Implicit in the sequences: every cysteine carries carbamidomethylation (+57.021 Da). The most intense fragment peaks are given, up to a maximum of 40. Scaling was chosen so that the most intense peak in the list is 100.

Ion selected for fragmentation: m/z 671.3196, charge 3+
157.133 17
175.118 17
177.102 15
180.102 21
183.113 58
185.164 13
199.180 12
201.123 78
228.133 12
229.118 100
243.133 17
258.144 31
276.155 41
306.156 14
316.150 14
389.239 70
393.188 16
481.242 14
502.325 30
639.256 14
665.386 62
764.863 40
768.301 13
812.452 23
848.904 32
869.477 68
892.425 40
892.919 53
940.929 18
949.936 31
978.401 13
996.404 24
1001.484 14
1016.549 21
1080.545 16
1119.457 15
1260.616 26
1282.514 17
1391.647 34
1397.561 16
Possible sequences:
1) LDSPAHMDEFGFYILEK, 99%
PTMs: none
Formula: C93H134N20O28S
Intensity explained: 77%
Protein match: CBS domain-containing protein (aq_438, O66749)
Protein positions: 177-193
Neutral mass: 2010.937 Da
Fragment matches:
157.133 17 ?
175.118 17 ?
177.102 15 ?
180.102 21 ?
183.113 58 ?
185.164 13 ?
199.180 12 ?
201.123 78 a(2)
228.133 12 ?
229.118 100 b(2)
243.133 17 int LE
258.144 31 y(2)-H2O
276.155 41 y(2)
306.156 14 int PAH
316.150 14 b(3)
389.239 70 y(3)
393.188 16 int SPAH
481.242 14 int GFYI
502.325 30 y(4)
639.256 14 ?
665.386 62 y(5)
764.863 40 y(12)^2
768.301 13 ?
812.452 23 y(6)
848.904 32 y(14)^2
869.477 68 y(7)
892.425 40 y(15)^2
892.919 53 y(15)^2+i
940.929 18 y(16)-H2O^2
949.936 31 y(16)^2
978.401 13 b(9)-H2O
996.404 24 b(9)
1001.484 14 ?
1016.549 21 y(8)
1080.545 16 ?
1119.457 15 ?
1260.616 26 y(10)
1282.514 17 ?
1391.647 34 y(11)
1397.561 16 ?

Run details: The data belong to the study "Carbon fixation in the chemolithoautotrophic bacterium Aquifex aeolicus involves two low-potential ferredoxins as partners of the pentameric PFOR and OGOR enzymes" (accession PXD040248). organism=Aquifex aeolicus. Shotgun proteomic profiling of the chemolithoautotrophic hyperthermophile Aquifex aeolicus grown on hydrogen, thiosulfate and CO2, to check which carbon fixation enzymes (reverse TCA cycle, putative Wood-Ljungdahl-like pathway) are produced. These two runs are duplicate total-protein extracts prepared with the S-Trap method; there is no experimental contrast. Experimental condition: strain: VF5; material: cells; medium: SME mineral medium with thiosulfate under H2/CO2; time: late exponential phase; extract: total protein extract (5% SDS), S-Trap digestion. Enzymatic digestion was performed using trypsin. The measurements used Q Exactive as the mass spectrometer and HCD for fragmentation.